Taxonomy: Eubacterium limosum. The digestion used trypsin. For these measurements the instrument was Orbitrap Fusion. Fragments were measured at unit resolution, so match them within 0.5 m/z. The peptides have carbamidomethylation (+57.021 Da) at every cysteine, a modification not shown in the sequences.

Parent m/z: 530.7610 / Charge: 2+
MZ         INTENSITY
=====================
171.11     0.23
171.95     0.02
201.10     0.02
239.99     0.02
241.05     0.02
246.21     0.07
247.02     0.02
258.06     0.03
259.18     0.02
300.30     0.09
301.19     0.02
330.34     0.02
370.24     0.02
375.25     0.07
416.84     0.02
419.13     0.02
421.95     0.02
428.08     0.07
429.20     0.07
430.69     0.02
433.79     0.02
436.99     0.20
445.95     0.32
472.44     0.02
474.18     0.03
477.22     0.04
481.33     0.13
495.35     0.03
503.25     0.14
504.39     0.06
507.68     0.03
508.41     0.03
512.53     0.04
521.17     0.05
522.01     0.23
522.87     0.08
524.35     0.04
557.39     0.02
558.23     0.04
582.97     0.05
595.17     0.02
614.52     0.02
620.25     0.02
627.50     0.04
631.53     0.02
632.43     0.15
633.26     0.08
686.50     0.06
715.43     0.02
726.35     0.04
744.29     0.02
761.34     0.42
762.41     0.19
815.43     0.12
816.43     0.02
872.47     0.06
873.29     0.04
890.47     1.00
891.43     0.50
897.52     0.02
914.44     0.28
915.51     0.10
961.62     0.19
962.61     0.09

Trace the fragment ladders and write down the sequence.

Precursor: m/z 530.7610; charge: 2+; neutral mass: 1059.507 Da.

y series, C-terminal residue first, counted from water plus a proton (19.018):
y2 246.21: +227.19 = a gap (could be A + R, or K/Q + V, or L/I + N, in either order)
y3 375.25: +129.04 = E
y4 503.25: +128.00 = K/Q
y5 632.43: +129.18 = E
y6 761.34: +128.91 = E
y7 890.47: +129.13 = E
y8 961.62: +71.15 = A
Last y ion to MH+: 98.89 = V

From a start of one proton (1.007), the b ions read from the N-terminal end:
b2 171.11: +170.10 = a gap (could be A + V, or G + L/I, in either order)
b3 300.30: +129.19 = E
b4 429.20: +128.90 = E
b5 558.23: +129.03 = E
b6 686.50: +128.27 = K/Q
b7 815.43: +128.93 = E
b8 914.44: +99.01 = V
MH+ - H2O - last b ion: 128.06 = K/Q

The match is the peptide VAEEEQEVK. Its calculated mass is 1059.508 Da. Telling K from Q takes more than these masses.

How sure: very high
Peak assignments: 890.47 y7; 891.43 y7 13C; 761.34 y6; 445.95 y7(2+); 914.44 b8; 522.01 precursor-H2O(2+); 171.11 b2; 436.99 y7-H2O(2+); 762.41 y6 13C; 961.62 y8; 632.43 y5; 503.25 y4; 481.33 y8(2+); 815.43 b7; 915.51 b8 13C; 300.30 b3; 962.61 y8 13C; 633.26 y5 13C; 246.21 y2; 375.25 y3; 429.20 b4; 686.50 b6; 872.47 y7-H2O; 504.39 y4 13C; 873.29 y7-H2O 13C; 558.23 b5; 897.52 b8-NH3; 816.43 b7 13C